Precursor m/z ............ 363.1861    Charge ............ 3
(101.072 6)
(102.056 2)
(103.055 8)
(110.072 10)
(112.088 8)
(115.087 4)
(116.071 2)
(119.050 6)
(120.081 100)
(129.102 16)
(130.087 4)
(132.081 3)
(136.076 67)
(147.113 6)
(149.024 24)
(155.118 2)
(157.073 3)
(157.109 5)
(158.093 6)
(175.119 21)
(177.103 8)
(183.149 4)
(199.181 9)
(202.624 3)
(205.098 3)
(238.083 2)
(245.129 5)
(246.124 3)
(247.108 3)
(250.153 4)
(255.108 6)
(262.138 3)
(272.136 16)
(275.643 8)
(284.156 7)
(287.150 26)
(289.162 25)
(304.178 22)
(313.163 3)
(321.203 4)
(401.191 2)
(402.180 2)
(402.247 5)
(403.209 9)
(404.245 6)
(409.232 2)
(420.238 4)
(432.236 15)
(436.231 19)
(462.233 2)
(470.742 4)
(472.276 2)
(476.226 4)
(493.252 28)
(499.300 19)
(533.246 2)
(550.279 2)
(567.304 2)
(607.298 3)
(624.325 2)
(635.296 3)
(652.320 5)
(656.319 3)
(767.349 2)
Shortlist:
  FRQYGFNR	confident, 99%
Molecular formula: C50H70N16O12
Calculated monoisotopic mass: 1086.5359 Da
Matched intensity: 66%
Bonds covered: 7 of 7
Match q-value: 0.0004
Observed mass: 1086.536 Da
Residues whose order the peaks leave open: none
Labelled peaks: y1 175.119; y2 289.162; y3 436.231; y4 493.252; y5 656.319; y7++ 470.742; b2 304.178; b3 432.236; b5 652.320; y1-H2O 157.109; y1-NH3 158.093; y2-NH3 272.136; y4-NH3 476.226; y6-NH3 767.349; y7-NH3++ 462.233; b2-NH3 287.150; b5-NH3 635.296; a3 404.245; a5 624.325; int. GF-CO 177.103; int. GF 205.098; immonium Q 101.072; immonium R-NH3 112.088; immonium F 120.081; immonium Y 136.076

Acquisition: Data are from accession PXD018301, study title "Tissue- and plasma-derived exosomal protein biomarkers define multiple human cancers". The study's record names Homo sapiens and Mus musculus. Cleaved with trypsin. The data were collected using HCD fragmentation.